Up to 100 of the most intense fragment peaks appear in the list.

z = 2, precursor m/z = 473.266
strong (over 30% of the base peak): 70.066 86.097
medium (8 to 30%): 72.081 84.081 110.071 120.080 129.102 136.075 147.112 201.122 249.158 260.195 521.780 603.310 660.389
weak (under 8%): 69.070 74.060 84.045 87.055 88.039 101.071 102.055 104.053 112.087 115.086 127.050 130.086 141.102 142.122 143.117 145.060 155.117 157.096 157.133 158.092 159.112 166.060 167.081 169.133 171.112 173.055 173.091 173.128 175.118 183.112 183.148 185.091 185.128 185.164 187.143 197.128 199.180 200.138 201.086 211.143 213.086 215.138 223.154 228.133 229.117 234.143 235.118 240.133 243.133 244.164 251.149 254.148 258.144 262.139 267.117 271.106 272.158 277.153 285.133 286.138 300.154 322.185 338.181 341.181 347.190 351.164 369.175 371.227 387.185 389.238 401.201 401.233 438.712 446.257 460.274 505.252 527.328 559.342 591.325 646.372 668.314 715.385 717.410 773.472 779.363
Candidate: GDLTVAEIK
Match confidence: high
Next best: none
Theoretical neutral mass: 944.5179 Da; Protein match: Nucleophosmin 1a (npm1a, A0A671TUQ4); Protein positions: 240-248; Measured neutral mass: 944.517 Da; Residues the ladder does not order: G1-D2
Assignments: imm V 72.081; imm T 74.060; imm E-H2O 84.045; imm K-NH3 84.081; imm L/I 86.097; imm D 88.039; imm E 102.055; y1-H2O 129.102; y1-NH3 130.086; a2 145.060; y1 147.112; b2 173.055; internal TVA-H2O 254.148; a3 258.144; y2 260.195; internal TVA 272.158; b3 286.138; internal VAE 300.154; y6-NH3 2+ 322.185; b4-H2O 369.175; y3-H2O 371.227; b4 387.185; y3 389.238; internal TVAE 401.201; y4 460.274; y5 559.342; y6 660.389; y7 773.472

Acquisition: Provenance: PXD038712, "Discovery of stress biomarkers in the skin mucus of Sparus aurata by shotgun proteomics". The sample comes from Sparus aurata. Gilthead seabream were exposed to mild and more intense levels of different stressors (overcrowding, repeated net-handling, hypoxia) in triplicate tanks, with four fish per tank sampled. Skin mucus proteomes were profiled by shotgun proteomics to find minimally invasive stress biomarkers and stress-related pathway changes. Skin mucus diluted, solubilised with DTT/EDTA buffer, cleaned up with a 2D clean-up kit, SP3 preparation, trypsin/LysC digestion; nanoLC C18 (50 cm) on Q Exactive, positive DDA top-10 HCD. Experimental condition: material: skin mucus; treatment: hypoxia. Cleavage enzyme: trypsin. Measurements were performed with Q Exactive as the instrument.